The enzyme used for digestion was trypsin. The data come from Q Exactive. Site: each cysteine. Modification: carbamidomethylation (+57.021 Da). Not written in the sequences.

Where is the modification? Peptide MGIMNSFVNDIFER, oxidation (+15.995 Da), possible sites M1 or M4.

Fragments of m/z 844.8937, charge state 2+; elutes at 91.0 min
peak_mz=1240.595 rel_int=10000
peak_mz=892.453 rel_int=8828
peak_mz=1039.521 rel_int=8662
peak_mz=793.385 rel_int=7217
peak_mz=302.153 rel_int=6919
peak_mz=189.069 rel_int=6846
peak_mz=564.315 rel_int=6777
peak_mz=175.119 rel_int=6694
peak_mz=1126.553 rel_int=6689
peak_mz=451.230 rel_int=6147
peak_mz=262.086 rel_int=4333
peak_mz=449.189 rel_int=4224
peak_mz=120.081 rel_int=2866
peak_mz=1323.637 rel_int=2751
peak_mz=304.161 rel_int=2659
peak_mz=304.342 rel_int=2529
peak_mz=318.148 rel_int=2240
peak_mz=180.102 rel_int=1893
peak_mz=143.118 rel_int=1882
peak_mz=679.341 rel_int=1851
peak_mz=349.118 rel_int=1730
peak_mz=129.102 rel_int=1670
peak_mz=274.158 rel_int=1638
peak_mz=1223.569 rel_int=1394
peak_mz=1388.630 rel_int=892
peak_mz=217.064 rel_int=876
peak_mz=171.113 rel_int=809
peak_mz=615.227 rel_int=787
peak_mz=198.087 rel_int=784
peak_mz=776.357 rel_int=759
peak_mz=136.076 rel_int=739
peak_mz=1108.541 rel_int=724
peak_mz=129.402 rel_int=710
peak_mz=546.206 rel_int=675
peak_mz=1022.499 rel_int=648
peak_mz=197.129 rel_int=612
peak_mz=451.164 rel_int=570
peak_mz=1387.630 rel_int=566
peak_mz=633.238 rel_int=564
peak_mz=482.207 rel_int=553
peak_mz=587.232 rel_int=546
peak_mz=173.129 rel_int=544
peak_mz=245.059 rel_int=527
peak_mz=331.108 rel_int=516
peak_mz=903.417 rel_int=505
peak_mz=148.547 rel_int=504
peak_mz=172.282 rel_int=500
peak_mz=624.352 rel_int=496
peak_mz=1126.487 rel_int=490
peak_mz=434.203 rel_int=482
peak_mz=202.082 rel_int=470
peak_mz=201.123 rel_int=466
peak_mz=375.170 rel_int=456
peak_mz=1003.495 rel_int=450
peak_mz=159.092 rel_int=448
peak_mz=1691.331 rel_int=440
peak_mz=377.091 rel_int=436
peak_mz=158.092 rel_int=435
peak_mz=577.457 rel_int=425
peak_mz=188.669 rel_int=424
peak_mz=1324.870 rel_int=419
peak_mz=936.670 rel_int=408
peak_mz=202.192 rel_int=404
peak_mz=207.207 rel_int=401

b2 at 189.069, b3 at 302.153 and y11 at 1387.630 can be matched with the modification on M4, but not with it on M1. Localized to M4: MGIM(ox)NSFVNDIFER.

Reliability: 0.99
Marked peaks:
mz,ion
175.119,y1
304.161,y2
451.230,y3
564.315,y4
679.341,y5
793.385,y6
892.453,y7
1039.521,y8
1126.553,y9
1240.595,y10
1387.630,y11
189.069,b2
302.153,b3
449.189,b4
158.092,y1-17
434.203,y3-17
776.357,y6-17
1022.499,y8-17
1108.541,y9-18
1223.569,y10-17
1323.637,y11-64
546.206,b5-17
633.238,b6-17
274.158,a3
143.118,int(GI-28)
171.113,int(GI)
202.082,int(NS)
262.086,int(M(ox)N)
318.148,int(GIM(ox))
331.108,int(M(ox)NS-18)
349.118,int(M(ox)NS)
375.170,int(IM(ox)N)
120.081,immonium F
1388.630,y11 M+1